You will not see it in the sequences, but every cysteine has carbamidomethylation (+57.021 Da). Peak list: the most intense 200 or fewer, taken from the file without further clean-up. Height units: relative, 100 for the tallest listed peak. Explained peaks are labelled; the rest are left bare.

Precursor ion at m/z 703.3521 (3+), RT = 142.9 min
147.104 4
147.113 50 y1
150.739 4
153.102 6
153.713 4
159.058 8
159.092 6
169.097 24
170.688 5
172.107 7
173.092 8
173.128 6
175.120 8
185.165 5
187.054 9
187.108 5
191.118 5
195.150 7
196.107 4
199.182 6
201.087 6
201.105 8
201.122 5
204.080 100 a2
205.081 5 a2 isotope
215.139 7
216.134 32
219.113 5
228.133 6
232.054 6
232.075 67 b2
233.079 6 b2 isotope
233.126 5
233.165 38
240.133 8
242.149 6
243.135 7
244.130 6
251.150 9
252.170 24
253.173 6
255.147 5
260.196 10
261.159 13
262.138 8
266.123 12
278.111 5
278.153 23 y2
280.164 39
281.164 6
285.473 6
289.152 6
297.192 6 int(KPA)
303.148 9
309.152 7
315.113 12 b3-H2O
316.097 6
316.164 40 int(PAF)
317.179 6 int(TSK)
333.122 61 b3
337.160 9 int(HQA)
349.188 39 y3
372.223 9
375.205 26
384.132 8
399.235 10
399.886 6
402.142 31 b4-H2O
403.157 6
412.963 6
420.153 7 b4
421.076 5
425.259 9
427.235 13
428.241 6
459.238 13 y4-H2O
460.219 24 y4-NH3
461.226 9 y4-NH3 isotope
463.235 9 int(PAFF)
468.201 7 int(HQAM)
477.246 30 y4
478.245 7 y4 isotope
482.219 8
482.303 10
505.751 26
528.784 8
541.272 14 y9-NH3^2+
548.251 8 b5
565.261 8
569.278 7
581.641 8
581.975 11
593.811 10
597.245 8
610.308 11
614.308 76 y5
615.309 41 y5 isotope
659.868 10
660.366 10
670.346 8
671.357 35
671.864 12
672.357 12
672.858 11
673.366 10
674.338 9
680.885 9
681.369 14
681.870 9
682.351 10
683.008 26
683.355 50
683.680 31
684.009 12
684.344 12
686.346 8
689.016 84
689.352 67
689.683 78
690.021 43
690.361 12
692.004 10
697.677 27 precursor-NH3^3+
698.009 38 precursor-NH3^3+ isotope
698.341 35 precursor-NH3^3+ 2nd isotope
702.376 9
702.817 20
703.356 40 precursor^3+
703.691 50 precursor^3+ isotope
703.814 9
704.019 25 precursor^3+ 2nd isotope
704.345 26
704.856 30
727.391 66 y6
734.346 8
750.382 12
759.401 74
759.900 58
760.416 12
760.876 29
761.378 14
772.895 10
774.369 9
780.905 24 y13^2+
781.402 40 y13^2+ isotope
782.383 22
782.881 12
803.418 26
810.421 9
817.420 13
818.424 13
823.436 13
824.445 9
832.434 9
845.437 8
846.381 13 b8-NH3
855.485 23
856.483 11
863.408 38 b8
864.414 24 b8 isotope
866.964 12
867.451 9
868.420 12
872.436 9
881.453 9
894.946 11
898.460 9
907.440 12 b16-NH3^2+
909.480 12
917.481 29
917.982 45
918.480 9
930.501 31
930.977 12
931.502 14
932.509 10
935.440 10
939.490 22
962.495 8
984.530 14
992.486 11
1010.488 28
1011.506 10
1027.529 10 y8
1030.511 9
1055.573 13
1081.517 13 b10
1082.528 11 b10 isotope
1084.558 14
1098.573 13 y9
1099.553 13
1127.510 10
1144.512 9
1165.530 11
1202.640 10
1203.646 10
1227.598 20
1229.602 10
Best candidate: CATSKPAFFAEK[Carbamyl]LHQAMK - 50%; else [Carbamyl]-CATSKPAFFAEKLHQAMK - 45%
Positional isomers that this scan does not fully resolve.
Taxon: Homo sapiens
Observed mass: 2107.034 Da

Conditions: Taxon: Homo sapiens. The sample: strain: LoVo. Proteins were proteolysed with trypsin. MS2 fragmentation method: HCD.